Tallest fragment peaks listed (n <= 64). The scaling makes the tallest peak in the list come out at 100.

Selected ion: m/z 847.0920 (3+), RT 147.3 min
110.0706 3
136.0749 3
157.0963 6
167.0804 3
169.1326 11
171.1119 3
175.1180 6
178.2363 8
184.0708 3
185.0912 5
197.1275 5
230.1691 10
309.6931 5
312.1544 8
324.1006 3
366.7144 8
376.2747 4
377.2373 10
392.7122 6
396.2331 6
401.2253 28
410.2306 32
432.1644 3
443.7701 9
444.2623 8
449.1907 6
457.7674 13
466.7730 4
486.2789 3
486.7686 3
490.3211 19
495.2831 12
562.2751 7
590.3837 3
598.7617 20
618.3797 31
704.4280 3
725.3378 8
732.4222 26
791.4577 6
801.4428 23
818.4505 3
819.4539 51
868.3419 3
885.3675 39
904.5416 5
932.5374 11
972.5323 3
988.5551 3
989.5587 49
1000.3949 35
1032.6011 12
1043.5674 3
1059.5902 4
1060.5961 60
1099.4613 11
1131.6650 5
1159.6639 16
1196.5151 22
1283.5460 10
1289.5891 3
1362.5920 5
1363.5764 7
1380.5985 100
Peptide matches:
#1 [TMT6plex]-FLQNSLGAVPSPVDC[Carbamidomethyl]YLC[Carbamidomethyl]NR (99%)
Elemental formula: C108[13C]4H176N29[15N]O33S2; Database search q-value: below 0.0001; Species: Felis catus
Peak annotations:
136.0749  imm. Y
157.0963  int. PS-CO
167.0804  int. PS-H2O
169.1326  int. VP-CO
171.1119  int. LG
175.1180  y1
185.0912  int. PS
197.1275  int. VP
230.1691  cleaved tag
312.1544  int. PVD
324.1006  int. C[Carbamidomethyl]Y
377.2373  b1
432.1644  y3-NH3
449.1907  y3
490.3211  b2
562.2751  y4
590.3837  a3
598.7617  y9²⁺
618.3797  b3
704.4280  a4
725.3378  y5
732.4222  b4
791.4577  a5
801.4428  b5-H2O
819.4539  b5
868.3419  y6-NH3
885.3675  y6
904.5416  a6
932.5374  b6
972.5323  b7-NH3
989.5587  b7
1000.3949  y7
1032.6011  a8
1043.5674  b8-NH3
1060.5961  b8
1099.4613  y8
1131.6650  a9
1159.6639  b9
1196.5151  y9
1283.5460  y10
1362.5920  y11-H2O
1363.5764  y11-NH3
1380.5985  y11

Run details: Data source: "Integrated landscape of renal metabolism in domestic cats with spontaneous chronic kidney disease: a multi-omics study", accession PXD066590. In terms of species, the sample is from Felis catus. Recorded for this sample: material: kidney cortex. Digestion was done with trypsin. Instrument = Orbitrap Fusion Lumos.